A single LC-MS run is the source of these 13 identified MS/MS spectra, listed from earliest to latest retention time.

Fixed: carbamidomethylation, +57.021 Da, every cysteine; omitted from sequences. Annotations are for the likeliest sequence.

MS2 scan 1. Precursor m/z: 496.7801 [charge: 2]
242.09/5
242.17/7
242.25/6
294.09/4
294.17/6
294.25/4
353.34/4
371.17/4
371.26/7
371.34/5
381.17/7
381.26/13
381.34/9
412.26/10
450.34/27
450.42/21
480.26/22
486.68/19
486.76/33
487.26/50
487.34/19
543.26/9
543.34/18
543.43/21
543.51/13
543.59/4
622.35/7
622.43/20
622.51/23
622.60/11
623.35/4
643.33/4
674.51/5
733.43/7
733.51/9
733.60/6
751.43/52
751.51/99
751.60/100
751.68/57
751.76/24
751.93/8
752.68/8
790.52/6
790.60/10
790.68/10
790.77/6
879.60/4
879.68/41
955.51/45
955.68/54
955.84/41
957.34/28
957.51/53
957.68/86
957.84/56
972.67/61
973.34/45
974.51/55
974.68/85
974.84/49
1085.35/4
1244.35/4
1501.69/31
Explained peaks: 242.17 -> b2, 353.34 -> b3-18, 371.26 -> b3, 450.34 -> y3, 543.43 -> b5, 622.51 -> y5, 733.51 -> y6-18, 751.60 -> y6, 790.68 -> a7, 879.68 -> y7
Candidate: IKEGDKFR
Confidence: 90%
Alternative assignments: n/a
Calculated monoisotopic mass: 991.5451 Da

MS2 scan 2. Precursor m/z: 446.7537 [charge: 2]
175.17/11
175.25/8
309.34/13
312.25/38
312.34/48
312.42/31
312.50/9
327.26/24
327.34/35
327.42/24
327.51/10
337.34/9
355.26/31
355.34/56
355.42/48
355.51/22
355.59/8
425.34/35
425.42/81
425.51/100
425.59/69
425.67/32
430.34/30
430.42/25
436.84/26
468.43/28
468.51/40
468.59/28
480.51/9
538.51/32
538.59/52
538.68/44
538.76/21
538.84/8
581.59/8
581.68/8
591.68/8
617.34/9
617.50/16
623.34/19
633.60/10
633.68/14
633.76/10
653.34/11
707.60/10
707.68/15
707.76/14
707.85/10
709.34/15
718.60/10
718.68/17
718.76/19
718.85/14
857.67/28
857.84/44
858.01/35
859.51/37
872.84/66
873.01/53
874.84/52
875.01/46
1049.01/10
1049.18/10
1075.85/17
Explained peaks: 175.17 -> y1, 312.34 -> y2, 337.34 -> b4-18, 355.34 -> b4, 425.51 -> y3, 468.51 -> b5, 538.59 -> y4, 581.59 -> b6, 707.68 -> y6-17, 718.76 -> b7
Candidate: [-17.0265]-QGSVIIHR
Confidence: 90%
Alternative assignments: n/a
Calculated monoisotopic mass: 891.4927 Da

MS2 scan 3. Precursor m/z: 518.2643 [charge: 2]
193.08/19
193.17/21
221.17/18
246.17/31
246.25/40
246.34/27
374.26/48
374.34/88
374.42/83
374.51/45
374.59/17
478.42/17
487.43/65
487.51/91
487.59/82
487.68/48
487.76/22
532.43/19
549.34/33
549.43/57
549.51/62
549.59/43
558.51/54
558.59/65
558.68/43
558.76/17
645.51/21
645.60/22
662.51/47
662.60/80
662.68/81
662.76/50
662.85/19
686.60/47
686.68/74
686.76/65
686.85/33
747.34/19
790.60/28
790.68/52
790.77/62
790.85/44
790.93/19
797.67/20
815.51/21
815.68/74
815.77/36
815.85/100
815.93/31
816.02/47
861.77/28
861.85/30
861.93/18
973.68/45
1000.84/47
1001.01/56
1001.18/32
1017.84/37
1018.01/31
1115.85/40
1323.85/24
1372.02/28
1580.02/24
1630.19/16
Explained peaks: 193.17 -> a2, 221.17 -> b2, 246.25 -> y2, 374.34 -> y3, 478.42 -> b4, 487.51 -> y4, 532.43 -> b5-17, 549.51 -> b5, 558.59 -> y5, 645.60 -> b6-17, 662.68 -> b6, 686.68 -> y6, 790.77 -> b7, 797.67 -> y7-18, 815.85 -> y7, 861.85 -> b8
Candidate: GYEQALQAR
Confidence: 90%
Alternative assignments: n/a
Calculated monoisotopic mass: 1034.5145 Da

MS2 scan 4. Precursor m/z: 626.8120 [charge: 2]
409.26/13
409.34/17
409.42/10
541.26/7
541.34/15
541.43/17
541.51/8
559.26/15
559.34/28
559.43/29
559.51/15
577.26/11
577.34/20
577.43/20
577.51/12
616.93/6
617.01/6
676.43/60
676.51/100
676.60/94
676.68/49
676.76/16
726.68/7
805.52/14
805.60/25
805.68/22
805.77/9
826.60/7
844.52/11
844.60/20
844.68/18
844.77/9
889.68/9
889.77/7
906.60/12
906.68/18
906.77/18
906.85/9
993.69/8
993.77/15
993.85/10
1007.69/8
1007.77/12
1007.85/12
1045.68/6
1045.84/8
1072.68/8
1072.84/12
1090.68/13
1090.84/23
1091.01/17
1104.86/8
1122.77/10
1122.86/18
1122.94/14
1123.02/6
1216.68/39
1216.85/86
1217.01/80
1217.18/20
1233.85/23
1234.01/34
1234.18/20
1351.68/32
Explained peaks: 409.34 -> y3, 559.43 -> b6-18, 577.43 -> b6, 676.51 -> y6, 805.60 -> y7, 826.60 -> b9-18, 844.60 -> b9, 889.68 -> y8-17, 906.68 -> y8, 1007.77 -> y9
Candidate: SGTTTEPGISFR
Confidence: 90%
Alternative assignments: n/a
Calculated monoisotopic mass: 1251.6095 Da

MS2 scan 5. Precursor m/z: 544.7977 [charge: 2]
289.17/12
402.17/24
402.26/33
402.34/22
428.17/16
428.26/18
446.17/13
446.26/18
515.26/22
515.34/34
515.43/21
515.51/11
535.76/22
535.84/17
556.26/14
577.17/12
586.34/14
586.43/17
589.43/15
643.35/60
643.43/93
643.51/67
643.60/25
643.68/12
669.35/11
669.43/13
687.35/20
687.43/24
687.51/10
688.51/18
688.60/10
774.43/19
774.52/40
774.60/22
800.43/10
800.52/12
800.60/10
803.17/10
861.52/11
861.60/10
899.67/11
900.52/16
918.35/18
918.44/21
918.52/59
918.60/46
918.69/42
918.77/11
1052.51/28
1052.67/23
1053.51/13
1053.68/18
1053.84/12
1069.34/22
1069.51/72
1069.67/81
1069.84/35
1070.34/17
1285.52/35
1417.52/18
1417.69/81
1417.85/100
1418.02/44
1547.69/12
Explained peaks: 289.17 -> y2, 402.26 -> y3, 428.26 -> b5-18, 446.26 -> b5, 515.34 -> y4, 535.76 -> precursor-18^2+, 556.26 -> b7-18, 586.43 -> y5, 643.43 -> y6, 669.43 -> b8-18, 687.43 -> b8, 774.52 -> y7, 800.52 -> b9, 861.52 -> y8, 900.52 -> y9-18, 918.52 -> y9
Candidate: GIGSMGAIINR
Confidence: 99%
Alternative assignments: n/a
Calculated monoisotopic mass: 1087.5808 Da

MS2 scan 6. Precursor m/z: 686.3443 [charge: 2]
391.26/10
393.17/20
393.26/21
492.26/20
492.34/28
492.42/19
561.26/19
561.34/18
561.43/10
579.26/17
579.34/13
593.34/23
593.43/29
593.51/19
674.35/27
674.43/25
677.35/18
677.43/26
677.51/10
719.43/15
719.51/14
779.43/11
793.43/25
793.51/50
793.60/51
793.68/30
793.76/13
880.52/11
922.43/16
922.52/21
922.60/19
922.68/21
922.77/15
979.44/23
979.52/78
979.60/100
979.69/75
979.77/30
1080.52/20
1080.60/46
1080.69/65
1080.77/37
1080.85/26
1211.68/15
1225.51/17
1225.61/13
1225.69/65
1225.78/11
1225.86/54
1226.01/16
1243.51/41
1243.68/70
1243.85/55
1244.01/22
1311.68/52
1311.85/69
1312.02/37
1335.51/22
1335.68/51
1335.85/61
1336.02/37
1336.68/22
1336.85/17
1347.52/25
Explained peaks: 391.26 -> y3, 393.26 -> b4, 492.34 -> y4, 561.26 -> b6-18, 579.26 -> b6, 593.43 -> y5, 674.35 -> b7-18, 677.43 -> precursor-18^2+, 779.43 -> b8, 793.60 -> y7, 880.52 -> b9, 922.52 -> y8, 979.60 -> y9, 1080.69 -> y10, 1225.69 -> b12, 1243.68 -> y11
Candidate: GAYTGEISTTMLK
Confidence: 99%
Alternative assignments: n/a
Calculated monoisotopic mass: 1370.6752 Da

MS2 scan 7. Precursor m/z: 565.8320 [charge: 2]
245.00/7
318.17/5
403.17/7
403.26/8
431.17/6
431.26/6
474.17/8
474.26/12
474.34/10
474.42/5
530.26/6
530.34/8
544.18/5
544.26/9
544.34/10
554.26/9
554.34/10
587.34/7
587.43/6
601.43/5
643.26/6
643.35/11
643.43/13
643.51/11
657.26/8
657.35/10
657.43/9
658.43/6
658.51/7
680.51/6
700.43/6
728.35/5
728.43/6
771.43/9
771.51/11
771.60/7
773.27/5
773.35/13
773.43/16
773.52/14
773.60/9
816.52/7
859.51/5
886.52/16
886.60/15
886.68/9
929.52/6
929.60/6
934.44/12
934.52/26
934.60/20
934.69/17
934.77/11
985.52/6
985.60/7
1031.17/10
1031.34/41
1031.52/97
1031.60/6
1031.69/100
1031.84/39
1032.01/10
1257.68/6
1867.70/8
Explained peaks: 318.17 -> y3, 431.17 -> y4, 530.34 -> y5, 601.43 -> b5, 643.43 -> y6, 700.43 -> b6, 771.51 -> y7, 934.52 -> y8, 1031.69 -> y9
Candidate: VPYQLVLGNK
Confidence: 90%
Alternative assignments: n/a
Calculated monoisotopic mass: 1129.6495 Da

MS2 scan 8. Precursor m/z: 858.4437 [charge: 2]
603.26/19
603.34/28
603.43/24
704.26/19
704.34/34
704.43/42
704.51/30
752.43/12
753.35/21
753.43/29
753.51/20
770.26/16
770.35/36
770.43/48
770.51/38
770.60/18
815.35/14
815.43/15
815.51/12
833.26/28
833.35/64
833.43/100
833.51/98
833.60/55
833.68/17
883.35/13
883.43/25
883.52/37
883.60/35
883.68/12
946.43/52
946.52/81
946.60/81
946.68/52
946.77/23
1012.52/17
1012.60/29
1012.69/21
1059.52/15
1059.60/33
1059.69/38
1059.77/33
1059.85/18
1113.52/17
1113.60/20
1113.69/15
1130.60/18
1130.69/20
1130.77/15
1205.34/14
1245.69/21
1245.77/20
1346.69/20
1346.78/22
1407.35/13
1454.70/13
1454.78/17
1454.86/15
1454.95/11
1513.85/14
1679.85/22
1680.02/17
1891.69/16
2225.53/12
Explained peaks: 603.34 -> y5, 704.43 -> y6, 752.43 -> b8-18, 753.43 -> b8-17, 770.43 -> b8, 815.43 -> y7-18, 833.43 -> y7, 883.52 -> b9, 946.52 -> y8, 1012.60 -> b10, 1059.69 -> y9, 1113.60 -> b11, 1130.69 -> y10, 1245.69 -> y11, 1346.78 -> y12, 1454.78 -> b14, 1513.85 -> y14-18
Candidate: AINATDALIETNQVDK
Confidence: 99%
Alternative assignments: n/a
Calculated monoisotopic mass: 1714.8737 Da

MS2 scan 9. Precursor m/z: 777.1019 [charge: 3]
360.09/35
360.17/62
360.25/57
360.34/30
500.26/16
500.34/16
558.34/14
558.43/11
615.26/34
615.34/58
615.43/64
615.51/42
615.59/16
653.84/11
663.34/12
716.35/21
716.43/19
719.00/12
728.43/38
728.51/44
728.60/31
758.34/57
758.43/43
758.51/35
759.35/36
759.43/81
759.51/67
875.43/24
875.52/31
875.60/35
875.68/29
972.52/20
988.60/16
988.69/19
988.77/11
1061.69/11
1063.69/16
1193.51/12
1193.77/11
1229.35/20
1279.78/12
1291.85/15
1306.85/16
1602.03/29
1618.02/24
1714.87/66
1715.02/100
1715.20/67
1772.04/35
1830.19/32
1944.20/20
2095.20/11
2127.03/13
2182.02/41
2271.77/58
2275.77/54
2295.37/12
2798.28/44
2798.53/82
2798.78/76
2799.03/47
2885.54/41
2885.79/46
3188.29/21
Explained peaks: 360.17 -> y4, 500.34 -> b5, 558.34 -> y6, 615.43 -> y7, 719.00 -> b14-18^2+, 728.51 -> y8, 875.60 -> y9, 972.52 -> y19^2+, 988.69 -> y10, 1063.69 -> b21^2+, 1279.78 -> y13, 1602.03 -> b15, 1618.02 -> y16, 1715.02 -> b16, 1772.04 -> b17, 1830.19 -> y18, 1944.20 -> y19
Candidate: SGIKNPDKPIGSFLFLGPTGVGK
Confidence: 99%
Alternative assignments: n/a
Calculated monoisotopic mass: 2328.2842 Da

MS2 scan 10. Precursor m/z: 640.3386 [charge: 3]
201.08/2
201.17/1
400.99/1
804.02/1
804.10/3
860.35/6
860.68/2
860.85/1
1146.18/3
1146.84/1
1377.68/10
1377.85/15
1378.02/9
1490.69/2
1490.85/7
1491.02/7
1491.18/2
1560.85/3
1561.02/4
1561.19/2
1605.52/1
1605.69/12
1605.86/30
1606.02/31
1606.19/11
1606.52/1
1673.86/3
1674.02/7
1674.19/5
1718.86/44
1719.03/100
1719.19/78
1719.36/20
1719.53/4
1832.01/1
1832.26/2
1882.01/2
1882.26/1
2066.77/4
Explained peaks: 201.17 -> b2, 860.35 -> y14^2+, 1377.85 -> y11, 1491.02 -> y12, 1606.02 -> y13, 1719.03 -> y14, 1832.01 -> y15
Candidate: SLLDIPEYVEIEENKK
Confidence: 90%
Alternative assignments: n/a
Calculated monoisotopic mass: 1917.9935 Da

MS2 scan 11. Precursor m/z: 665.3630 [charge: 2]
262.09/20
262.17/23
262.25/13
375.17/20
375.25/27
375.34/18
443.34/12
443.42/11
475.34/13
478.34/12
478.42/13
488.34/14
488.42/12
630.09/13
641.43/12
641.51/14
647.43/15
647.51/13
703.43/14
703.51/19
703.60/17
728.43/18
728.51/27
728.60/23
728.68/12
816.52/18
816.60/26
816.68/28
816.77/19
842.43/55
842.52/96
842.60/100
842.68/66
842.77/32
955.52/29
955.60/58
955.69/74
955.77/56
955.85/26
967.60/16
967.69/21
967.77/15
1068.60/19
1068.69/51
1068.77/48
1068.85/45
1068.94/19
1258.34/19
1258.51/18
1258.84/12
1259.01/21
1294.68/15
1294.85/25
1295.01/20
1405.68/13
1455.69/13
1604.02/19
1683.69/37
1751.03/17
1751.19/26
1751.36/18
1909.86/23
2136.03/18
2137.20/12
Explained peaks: 262.17 -> b2, 375.25 -> b3, 478.42 -> y4, 488.34 -> b4, 641.51 -> y5, 728.51 -> y6, 842.60 -> y7, 955.69 -> y8, 1068.69 -> y9
Candidate: FNLLNSYFLAK
Confidence: 90%
Alternative assignments: n/a
Calculated monoisotopic mass: 1328.7129 Da

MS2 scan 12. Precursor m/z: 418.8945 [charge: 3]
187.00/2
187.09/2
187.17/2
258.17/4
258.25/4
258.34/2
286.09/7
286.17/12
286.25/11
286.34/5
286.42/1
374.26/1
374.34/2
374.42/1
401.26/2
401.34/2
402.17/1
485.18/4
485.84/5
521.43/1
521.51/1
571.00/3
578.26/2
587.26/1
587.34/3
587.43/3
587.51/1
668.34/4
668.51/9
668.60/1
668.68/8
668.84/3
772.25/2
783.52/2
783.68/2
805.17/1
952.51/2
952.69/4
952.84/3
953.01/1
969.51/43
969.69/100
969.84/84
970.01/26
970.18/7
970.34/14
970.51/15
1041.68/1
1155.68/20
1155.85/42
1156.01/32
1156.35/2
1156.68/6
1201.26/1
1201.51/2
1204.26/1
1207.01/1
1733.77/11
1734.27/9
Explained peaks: 286.17 -> b2, 521.43 -> y4, 587.43 -> b4, 668.51 -> y5, 783.52 -> y6, 969.69 -> y7, 1155.85 -> y8
Candidate: VWWDFFVKK
Confidence: 90%
Alternative assignments: n/a
Calculated monoisotopic mass: 1253.6597 Da

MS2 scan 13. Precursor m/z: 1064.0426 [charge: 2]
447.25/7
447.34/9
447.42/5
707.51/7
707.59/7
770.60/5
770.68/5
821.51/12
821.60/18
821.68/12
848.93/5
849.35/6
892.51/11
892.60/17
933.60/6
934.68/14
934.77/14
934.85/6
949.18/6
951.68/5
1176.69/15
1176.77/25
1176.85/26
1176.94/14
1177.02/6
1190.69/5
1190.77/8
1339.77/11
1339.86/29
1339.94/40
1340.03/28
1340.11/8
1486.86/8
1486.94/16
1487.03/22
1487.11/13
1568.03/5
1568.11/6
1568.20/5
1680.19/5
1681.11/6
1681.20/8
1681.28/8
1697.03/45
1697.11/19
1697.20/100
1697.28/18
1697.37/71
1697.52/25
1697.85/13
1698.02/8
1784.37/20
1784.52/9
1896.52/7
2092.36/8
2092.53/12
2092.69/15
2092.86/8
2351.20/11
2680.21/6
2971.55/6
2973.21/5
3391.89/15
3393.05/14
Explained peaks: 447.34 -> y4, 707.59 -> y6, 770.60 -> b7-18, 821.60 -> y7, 849.35 -> y14^2+, 892.60 -> y15^2+, 933.60 -> b8-18, 934.77 -> y8, 949.18 -> y16^2+, 951.68 -> b8, 1176.85 -> y10, 1339.94 -> y11, 1487.03 -> y12, 1568.11 -> b13, 1680.19 -> y14-17, 1681.20 -> b14, 1697.20 -> y14, 1784.37 -> y15
Candidate: TELSPLFYNQLNFINADK
Confidence: 99%
Alternative assignments: n/a
Calculated monoisotopic mass: 2126.0684 Da

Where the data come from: Species listed for the study: Mycoplasmoides genitalium G37 and Mycoplasma mycoides subsp. capri str. GM12. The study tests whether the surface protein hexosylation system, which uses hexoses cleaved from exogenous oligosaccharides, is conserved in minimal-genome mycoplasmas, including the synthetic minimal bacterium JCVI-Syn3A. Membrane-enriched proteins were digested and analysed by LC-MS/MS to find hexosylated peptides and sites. Experimental condition: strain: JCVI-Syn3A; material: membrane-enriched cell fraction; genotype: synthetic minimal genome; medium: SP4 medium with 3 mg/mL maltose; time: stationary phase; extract: trypsin/Lys-C digest, C18 cleanup. Peptides were generated by digestion with trypsin. The peptides were measured on LTQ Orbitrap Velos Pro. Fragments were measured at unit resolution, so match them within 0.5 m/z.